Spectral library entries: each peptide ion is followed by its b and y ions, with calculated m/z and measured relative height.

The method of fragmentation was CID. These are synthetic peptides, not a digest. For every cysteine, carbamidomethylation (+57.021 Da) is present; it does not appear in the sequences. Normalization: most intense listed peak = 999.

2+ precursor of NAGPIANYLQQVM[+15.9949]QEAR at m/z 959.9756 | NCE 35
(340.162) 10 <b4>
(375.199) 90 <y3>
(453.246) 50 <b5>
(503.257) 150 <y4>
(524.283) 50 <b6>
(559.785) 20 <y9^2>
(638.326) 30 <b7>
(650.293) 490 <y5>
(698.338) 10 <y11^2>
(733.856) 50 <y12^2>
(749.361) 360 <y6>
(801.389) 90 <b8>
(838.925) 599 <y14^2>
(867.436) 999 <y15^2>
(877.420) 549 <y7>
(902.954) 240 <y16^2>
(914.473) 100 <b9>
(1005.478) 579 <y8>
(1042.532) 110 <b10>
(1118.562) 519 <y9>
(1170.590) 110 <b11>
(1269.659) 170 <b12>
(1281.626) 410 <y10>
(1395.669) 629 <y11>
(1416.694) 100 <b13>
(1466.706) 380 <y12>
(1544.753) 60 <b14>
(1579.790) 20 <y13>
(1673.795) 60 <b15>
(1676.842) 30 <y14>
(1744.832) 60 <b16>

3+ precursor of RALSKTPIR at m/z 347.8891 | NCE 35
(175.119) 60 <y1>
(193.132) 360 <y3^2>
(243.655) 320 <y4^2>
(278.682) 60 <b5^2>
(288.203) 130 <y2>
(307.703) 20 <y5^2>
(329.206) 220 <b6^2>
(341.230) 190 <b3>
(377.732) 30 <b7^2>
(385.256) 999 <y3>
(428.262) 230 <b4>
(434.274) 40 <b8^2>
(443.279) 10 <y8^2>
(486.303) 190 <y4>
(556.357) 839 <b5>
(657.404) 20 <b6>

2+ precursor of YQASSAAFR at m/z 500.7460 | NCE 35
(175.119) 50 <y1>
(276.150) 20 <y5^2>
(292.129) 490 <b2>
(322.187) 30 <y2>
(363.166) 130 <b3>
(393.224) 40 <y3>
(419.214) 50 <y8^2>
(450.198) 40 <b4>
(464.262) 70 <y4>
(537.230) 10 <b5>
(551.294) 80 <y5>
(608.267) 20 <b6>
(638.326) 210 <y6>
(709.363) 999 <y7>
(826.373) 40 <b8>

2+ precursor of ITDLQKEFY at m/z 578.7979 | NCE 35
(182.081) 280 <y1>
(215.139) 210 <b2>
(329.150) 609 <y2>
(330.166) 310 <b3>
(357.676) 30 <y5^2>
(414.727) 230 <b7^2>
(443.250) 170 <b4>
(458.192) 70 <y3>
(471.732) 30 <y7^2>
(488.261) 310 <b8^2>
(522.256) 90 <y8^2>
(571.309) 110 <b5>
(586.287) 290 <y4>
(699.404) 70 <b6>
(714.346) 390 <y5>
(827.430) 220 <y6>
(828.446) 839 <b7>
(942.457) 829 <y7>
(975.515) 999 <b8>
(1043.504) 170 <y8>

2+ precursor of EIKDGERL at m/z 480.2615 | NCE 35
(359.198) 500 <y6^2>
(414.714) 500 <b7^2>
(415.740) 999 <y7^2>
(474.267) 166 <y4>
(589.294) 500 <y5>
(717.389) 166 <y6>